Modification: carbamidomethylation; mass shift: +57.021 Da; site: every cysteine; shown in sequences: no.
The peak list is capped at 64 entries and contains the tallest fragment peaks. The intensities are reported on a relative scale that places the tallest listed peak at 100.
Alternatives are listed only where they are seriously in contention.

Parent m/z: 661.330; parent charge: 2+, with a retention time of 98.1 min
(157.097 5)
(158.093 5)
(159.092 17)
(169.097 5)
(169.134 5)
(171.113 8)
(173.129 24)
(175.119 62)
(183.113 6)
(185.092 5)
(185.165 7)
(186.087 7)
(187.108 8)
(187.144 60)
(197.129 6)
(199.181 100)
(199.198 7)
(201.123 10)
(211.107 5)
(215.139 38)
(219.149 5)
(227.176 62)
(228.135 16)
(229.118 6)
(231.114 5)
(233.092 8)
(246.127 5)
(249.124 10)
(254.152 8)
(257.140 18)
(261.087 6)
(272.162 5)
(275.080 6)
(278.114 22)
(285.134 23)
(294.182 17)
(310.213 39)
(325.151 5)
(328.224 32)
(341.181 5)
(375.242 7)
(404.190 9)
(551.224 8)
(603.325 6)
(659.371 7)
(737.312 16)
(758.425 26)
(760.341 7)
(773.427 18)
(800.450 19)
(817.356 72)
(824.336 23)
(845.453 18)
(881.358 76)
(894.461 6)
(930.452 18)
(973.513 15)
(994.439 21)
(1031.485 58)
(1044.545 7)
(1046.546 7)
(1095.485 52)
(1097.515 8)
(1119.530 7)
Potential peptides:
#1 LLTLGSWM[+15.9949]GGDR (prob. 0.50)
#2 LITLGSWM[+15.9949]GGDR (prob. 0.50)
The sequence fits with Ile and with Leu.
Explained peaks (first sequence):
158.09 y1-NH3
159.09 imm. W
171.11 internal LG
175.12 y1
187.14 internal LT-CO
197.13 internal LT-H2O
199.18 a2
215.14 internal LT
227.18 b2
254.15 internal TLG-H2O
272.16 internal TLG
310.21 b3-H2O
328.22 b3
404.19 y4
551.22 y5
737.31 y6
760.34 y7-CH4SO
817.36 y8-CH4SO
824.34 y7
881.36 y8
994.44 y9
1031.49 y10-CH4SO
1095.49 y10

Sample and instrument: The peptides result from digestion with trypsin. Measured on Q Exactive.